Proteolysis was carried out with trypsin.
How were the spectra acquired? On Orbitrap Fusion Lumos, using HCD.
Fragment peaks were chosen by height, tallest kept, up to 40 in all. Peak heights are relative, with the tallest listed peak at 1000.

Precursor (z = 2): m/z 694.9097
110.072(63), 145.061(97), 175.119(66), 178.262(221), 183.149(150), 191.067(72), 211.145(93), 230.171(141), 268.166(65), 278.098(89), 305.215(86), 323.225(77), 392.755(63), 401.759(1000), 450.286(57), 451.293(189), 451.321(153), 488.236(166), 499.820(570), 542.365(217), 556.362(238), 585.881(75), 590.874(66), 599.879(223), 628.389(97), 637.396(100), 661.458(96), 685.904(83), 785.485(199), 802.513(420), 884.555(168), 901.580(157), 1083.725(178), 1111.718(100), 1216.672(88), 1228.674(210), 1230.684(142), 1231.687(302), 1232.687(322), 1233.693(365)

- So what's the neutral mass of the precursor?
  (m/z − 1.00728) × 2 = 1387.805 Da.

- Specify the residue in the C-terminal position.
  Aspartate, D.

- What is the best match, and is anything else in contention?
  (tmtpro)-LRLDVPISGD - secure, 99%

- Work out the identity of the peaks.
  - y2, 191.067
- y3, 278.098
- y5, 488.236
- b4, 802.513
- b5, 901.580
- b5 2+, 451.293
- b6 2+, 499.820
- b7, 1111.718
- b7 2+, 556.362
- b8 2+, 599.879
- b9 2+, 628.389
- b4-NH3, 785.485
- b5-NH3, 884.555
- b8-H2O 2+, 590.874
- a7, 1083.725
- precursor-H2O 2+, 685.904
- tag ion, 305.215

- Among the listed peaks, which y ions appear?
  y2, y3 and y5.

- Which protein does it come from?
  Myosin-binding protein C, cardiac-type (Mybpc3, O70468), residues 663 to 672.